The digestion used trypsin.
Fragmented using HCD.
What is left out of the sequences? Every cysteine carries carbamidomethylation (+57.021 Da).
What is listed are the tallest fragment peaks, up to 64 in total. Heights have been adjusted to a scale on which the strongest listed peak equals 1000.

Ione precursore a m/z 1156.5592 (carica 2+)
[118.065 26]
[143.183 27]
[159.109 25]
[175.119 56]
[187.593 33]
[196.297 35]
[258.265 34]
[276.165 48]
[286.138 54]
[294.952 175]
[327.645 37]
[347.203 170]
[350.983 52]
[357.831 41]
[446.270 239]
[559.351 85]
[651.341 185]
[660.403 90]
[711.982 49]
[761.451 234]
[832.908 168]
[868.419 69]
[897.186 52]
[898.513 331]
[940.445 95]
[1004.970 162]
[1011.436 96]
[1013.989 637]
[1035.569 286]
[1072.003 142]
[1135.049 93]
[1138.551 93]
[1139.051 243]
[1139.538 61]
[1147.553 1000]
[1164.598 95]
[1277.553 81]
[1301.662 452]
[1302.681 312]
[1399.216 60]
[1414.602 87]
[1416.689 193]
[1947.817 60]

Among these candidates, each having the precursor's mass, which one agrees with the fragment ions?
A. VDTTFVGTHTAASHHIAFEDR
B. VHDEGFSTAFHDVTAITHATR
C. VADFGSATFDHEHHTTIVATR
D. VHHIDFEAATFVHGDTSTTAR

Option C, VADFGSATFDHEHHTTIVATR.

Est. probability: 0.99
Annotated peaks: 175.119 y1; 276.165 y2; 286.138 b3; 347.203 y3; 446.270 y4; 559.351 y5; 651.341 y11++; 660.403 y6; 761.451 y7; 832.908 y14++; 868.419 y15++; 898.513 y8; 940.445 y17++; 1004.970 y18-H2O++; 1011.436 b10; 1013.989 y18++; 1035.569 y9; 1147.553 parent-H2O++; 1164.598 y10; 1277.553 b12; 1301.662 y11; 1414.602 b13; 1416.689 y12